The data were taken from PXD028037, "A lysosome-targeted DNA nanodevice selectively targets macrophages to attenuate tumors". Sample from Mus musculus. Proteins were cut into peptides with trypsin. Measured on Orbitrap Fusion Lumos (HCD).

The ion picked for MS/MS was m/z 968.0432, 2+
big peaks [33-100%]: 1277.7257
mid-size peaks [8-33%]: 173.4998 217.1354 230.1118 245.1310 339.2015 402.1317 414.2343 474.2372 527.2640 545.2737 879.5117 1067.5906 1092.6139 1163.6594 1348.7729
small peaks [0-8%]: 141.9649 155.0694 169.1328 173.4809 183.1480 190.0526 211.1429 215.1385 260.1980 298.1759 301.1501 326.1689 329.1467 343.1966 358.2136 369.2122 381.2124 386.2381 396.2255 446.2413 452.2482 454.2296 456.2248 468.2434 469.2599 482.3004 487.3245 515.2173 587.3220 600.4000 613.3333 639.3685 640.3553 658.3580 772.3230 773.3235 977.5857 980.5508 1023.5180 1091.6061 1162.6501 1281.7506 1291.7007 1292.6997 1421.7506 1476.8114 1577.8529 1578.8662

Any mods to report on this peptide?
None to report.

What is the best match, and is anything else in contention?
LMITGAAPISTPVLTFFR - confident

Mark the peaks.
469.2599: y3+ +FFR, 879.5117: y7+, 980.5508: y8+ +T, 1067.5906: y9+ +S, 1277.7257: y11+ +PI, 639.3685: y11++, 1348.7729: y12+ +A, 1476.8114: y14+ +GA, 1577.8529: y15+ +T, 245.1310: b2+ +LM, 358.2136: b3+ +I, 587.3220: b6+ +TGA, 658.3580: b7+ +A, 1162.6501: y10-H2O+, 1163.6594: y10-NH3+, 640.3553: b7-H2O+, 217.1354: a2+, 183.1480: int(PI-CO), 211.1429: int(PI), 215.1385: int(IT), 230.1118: int(TGA), 298.1759: int(PIS), 301.1501: int(TGAA), 343.1966: int(ITGA), 369.2122: int(APIS), 1578.8662: y15+ isotope

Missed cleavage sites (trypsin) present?
No site was missed.

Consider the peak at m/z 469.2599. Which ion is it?
The peak at m/z 469.2599 is y3+: the last 3 residues (FFR), charge 1+.

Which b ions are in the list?
b2, b3, b6 and b7.

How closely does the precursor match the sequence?
Since the calculated m/z is 968.0422, the error works out to +1.0 ppm.